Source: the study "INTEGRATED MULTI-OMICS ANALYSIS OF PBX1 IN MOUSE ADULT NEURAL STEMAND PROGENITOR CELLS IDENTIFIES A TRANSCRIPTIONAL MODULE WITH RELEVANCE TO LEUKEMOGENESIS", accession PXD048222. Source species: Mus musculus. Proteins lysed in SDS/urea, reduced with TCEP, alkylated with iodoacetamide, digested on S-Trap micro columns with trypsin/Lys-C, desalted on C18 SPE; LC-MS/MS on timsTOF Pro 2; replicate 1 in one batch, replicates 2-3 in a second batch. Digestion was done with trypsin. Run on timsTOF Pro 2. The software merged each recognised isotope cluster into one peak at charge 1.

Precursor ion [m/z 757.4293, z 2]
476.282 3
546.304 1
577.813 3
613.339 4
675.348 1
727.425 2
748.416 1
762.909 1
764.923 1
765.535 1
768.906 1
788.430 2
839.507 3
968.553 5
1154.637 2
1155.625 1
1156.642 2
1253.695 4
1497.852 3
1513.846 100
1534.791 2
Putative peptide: LFVWEILHSTIR, 0.99
Modifications: none
Elemental formula: C73H112N18O17
Bonds covered: 7 of 11
Protein: Nuclear cap-binding protein subunit 1 (Ncbp1, Q3UYV9)
Taxon: Mus musculus
Measured neutral mass: 1512.844 Da
Marked peaks:
m/z 476.28: y4
m/z 613.34: y5
m/z 839.51: y7
m/z 968.55: y8
m/z 1154.64: y9
m/z 577.81: y9(2+)
m/z 1253.70: y10
m/z 546.30: b4
m/z 675.35: b5
m/z 788.43: b6
m/z 748.42: parent-H2O(2+)
m/z 1513.85: parent